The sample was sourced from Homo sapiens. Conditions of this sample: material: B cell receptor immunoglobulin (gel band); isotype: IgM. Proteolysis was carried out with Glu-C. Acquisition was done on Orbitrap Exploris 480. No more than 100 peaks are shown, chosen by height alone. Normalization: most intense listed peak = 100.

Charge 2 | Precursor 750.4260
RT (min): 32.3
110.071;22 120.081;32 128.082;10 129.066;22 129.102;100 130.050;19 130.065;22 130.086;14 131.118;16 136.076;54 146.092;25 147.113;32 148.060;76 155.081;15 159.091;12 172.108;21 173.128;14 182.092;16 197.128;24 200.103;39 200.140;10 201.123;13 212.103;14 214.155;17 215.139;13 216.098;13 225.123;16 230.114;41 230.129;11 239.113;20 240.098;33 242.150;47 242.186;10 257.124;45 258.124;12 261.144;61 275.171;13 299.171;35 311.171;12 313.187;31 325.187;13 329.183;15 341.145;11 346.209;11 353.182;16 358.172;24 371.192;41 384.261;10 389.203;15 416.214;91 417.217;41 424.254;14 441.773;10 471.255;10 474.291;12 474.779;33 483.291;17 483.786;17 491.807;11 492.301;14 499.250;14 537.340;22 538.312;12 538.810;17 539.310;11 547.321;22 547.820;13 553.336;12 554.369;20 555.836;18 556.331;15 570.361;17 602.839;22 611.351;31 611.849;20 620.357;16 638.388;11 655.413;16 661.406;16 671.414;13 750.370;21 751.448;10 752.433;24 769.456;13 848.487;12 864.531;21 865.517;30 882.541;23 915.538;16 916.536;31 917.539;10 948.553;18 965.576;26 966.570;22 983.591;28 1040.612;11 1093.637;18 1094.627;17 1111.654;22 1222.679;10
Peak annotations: 148.060 y1 +E | 261.144 y2 +L | 389.203 y3 +Q | 200.103 b2 +QA | 313.187 b3 +I | 554.369 b5 +KI | 655.413 b6 +T | 769.456 b7 +N | 882.541 b8 +L | 441.773 b8++ | 983.591 b9 +T | 492.301 b9++ | 1111.654 b10 +Q | 556.331 b10++ | 620.357 b11++ +Q | 130.050 y1-H2O | 371.192 y3-H2O | 499.250 y4-H2O | 182.092 b2-H2O | 424.254 b4-NH3 | 537.340 b5-NH3 | 638.388 b6-NH3 | 752.433 b7-NH3 | 864.531 b8-H2O | 865.517 b8-NH3 | 965.576 b9-H2O | 483.291 b9-H2O++ | 483.786 b9-NH3++ | 1093.637 b10-H2O | 1094.627 b10-NH3 | 547.321 b10-H2O++ | 1222.679 b11-NH3 | 611.351 b11-H2O++ | 172.108 a2 | 311.171 ITN-H2O internal | 329.183 ITN internal | 358.172 TQQ internal | 471.255 LTQQ internal | 547.820 b10-H2O++ isotope | 611.849 b11-H2O++ isotope
Best match: QAIKITNLTQQLE
Conf.: confident, 99%
Other candidates: -
Formula: C65H114N18O22
Calculated mass: 1498.8355 Da
Matched intensity: 40%
Source protein: Desmoplakin (DSP, P15924)